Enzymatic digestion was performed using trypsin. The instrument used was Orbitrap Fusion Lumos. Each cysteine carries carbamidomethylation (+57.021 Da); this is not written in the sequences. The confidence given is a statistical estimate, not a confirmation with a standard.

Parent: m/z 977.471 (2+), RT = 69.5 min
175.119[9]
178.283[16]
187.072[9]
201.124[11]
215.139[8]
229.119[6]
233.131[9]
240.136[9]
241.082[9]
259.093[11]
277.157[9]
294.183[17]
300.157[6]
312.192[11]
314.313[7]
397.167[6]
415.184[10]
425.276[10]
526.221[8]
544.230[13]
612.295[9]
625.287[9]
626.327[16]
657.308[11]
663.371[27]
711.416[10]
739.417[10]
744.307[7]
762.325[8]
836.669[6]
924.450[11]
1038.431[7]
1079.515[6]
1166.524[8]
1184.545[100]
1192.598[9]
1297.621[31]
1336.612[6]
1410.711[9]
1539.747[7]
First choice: EGVEEILPYGELSDFEK
Confidence: 90%
Elemental formula: C88H132N18O32
Explained intensity: 53%
Observed mass: 1952.927 Da
Fragment annotation: {"187.072": "b2", "201.124": "internal LS", "229.119": "internal VE", "241.082": "internal EE-18", "259.093": "internal EE", "300.157": "internal GEL", "397.167": "b4-18", "415.184": "b4", "526.221": "b5-18", "544.230": "b5", "625.287": "y5", "657.308": "b6", "1166.524": "y10-18", "1184.545": "y10", "1297.621": "y11", "1410.711": "y12", "1539.747": "y13"}